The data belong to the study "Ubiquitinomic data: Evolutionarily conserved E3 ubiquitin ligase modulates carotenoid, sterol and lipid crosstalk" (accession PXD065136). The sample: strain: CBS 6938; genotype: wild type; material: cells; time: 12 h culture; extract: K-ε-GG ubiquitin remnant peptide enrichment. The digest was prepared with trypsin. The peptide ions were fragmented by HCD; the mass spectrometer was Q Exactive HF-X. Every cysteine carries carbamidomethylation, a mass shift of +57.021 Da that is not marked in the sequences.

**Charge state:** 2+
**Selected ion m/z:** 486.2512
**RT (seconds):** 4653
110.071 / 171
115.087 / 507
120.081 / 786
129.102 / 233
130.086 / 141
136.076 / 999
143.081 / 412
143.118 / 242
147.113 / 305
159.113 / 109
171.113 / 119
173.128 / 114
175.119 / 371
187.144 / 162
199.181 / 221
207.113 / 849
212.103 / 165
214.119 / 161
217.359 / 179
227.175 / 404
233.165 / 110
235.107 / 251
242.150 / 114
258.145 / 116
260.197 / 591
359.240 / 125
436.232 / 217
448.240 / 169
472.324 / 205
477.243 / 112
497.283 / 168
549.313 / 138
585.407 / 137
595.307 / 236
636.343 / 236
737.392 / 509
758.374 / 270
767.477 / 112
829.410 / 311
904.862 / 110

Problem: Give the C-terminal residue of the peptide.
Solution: R (arginine).

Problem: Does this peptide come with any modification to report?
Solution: None.

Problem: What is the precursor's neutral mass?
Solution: Neutral mass: 970.488 Da; formula: (m/z − 1.00728) × 2.

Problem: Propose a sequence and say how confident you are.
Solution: SFTSLFNR (0.98)

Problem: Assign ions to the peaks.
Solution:
* 120.081 = imm F
* 175.119 = y1
* 207.113 = a2
* 235.107 = b2
* 436.232 = y3
* 477.243 = precursor-18^2+
* 549.313 = y4
* 636.343 = y5
* 737.392 = y6

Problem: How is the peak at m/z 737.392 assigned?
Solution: For m/z 737.392, the assignment is y6: the last 6 residues (TSLFNR), charge 1+.

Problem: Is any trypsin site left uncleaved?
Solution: Count: 0.

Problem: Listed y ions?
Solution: y1, y3, y4, y5 and y6.

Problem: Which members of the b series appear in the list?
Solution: b2.